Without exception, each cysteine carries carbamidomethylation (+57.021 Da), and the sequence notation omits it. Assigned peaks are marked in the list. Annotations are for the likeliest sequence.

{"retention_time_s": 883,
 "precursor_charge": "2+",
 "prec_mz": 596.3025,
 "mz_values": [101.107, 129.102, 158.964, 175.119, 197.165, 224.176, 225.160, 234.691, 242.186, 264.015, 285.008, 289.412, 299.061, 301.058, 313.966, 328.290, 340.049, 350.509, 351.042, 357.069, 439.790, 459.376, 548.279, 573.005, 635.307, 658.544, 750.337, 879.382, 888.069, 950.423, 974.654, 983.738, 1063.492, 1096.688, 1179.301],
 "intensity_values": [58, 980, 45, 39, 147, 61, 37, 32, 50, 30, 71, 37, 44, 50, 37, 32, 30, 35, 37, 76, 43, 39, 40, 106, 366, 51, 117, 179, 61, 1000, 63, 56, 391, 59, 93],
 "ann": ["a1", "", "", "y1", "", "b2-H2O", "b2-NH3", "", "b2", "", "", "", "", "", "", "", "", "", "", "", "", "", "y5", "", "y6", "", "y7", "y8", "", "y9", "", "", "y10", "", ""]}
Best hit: KLAEDSSTQGR [99%]
Modified residues: none
Chemical formula: C47H82N16O20
Precursor mass error: +1.1 ppm
Backbone bonds with an ion: 7 of 10
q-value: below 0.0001
Stretches of unproven order: S7-G10

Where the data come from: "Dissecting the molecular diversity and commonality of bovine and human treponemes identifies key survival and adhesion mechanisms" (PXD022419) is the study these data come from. Sample conditions: material: cell pellet. The sample was digested using trypsin. MS used: Q Exactive.